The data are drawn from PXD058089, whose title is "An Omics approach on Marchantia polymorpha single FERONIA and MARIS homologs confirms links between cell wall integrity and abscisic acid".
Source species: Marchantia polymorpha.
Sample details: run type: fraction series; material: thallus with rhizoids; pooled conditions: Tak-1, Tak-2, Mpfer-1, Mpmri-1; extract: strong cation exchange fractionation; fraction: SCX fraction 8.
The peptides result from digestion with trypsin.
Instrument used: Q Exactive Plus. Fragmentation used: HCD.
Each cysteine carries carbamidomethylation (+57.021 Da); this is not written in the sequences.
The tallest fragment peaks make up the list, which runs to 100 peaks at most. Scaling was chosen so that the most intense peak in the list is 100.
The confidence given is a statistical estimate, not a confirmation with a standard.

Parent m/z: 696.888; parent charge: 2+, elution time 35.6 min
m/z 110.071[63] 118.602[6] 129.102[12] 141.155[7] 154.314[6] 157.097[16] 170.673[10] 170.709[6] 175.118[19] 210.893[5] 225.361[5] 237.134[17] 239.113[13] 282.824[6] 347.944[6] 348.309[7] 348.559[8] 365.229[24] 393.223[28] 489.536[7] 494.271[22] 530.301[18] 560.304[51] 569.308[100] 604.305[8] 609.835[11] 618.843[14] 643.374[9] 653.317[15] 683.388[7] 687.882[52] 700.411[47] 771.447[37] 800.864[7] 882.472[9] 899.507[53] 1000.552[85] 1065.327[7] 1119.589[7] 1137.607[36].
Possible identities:
1. GVVHTQAGLGAQVR (prob. 0.99)
Chemical formula: C59H101N21O18 | Calculated monoisotopic mass: 1391.7633 Da | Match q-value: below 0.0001
Marked peaks: 569.308 [y11²⁺], 1000.552 [y10], 110.071 [imm H], 899.507 [y9], 687.882 [prec-H2O²⁺], 560.304 [b12²⁺], 700.411 [y7], 771.447 [y8], 1137.607 [y11], 393.223 [b4], 365.229 [a4], 494.271 [b5], 175.118 [y1], 530.301 [y5], 237.134 [VH internal], 157.097 [b2], 618.843 [y12²⁺], 239.113 [HT internal], 129.102 [a2], 609.835 [b13²⁺], 882.472 [y9-NH3], 1119.589 [b12], 683.388 [y7-NH3]